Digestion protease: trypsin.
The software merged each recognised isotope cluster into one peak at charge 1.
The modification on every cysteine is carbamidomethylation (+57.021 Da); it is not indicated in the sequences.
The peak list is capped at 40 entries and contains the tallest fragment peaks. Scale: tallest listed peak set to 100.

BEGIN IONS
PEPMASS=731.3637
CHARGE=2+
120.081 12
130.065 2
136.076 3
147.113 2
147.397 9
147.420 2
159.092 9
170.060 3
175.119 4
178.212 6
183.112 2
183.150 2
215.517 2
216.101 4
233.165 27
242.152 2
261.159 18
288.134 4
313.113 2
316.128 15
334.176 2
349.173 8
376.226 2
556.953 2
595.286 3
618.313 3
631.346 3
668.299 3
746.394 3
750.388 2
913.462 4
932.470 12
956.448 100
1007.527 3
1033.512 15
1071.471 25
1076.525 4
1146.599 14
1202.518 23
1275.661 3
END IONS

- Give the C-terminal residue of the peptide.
  Residue: lysine (K).

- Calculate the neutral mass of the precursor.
  M = (m/z − 1.00728) × 2 = 1460.713 Da.

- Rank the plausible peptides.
  WELTGEGQLVSDK, 99%

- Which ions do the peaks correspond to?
  - 147.113: y1
- 349.173: y3
- 746.394: y7
- 932.470: y9
- 1033.512: y10
- 1146.599: y11
- 1275.661: y12
- 316.128: b2
- 288.134: a2
- 159.092: imm(W)

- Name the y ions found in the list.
  y1, y3, y7, y9, y10, y11 and y12.

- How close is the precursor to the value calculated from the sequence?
  The calculated m/z comes out at 731.3646, for an error of -1.3 ppm.

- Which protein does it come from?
  phenylalanine--tRNA ligase (LOC113496381, A0A7E5VSX5, Trichoplusia ni), residues 56 to 68.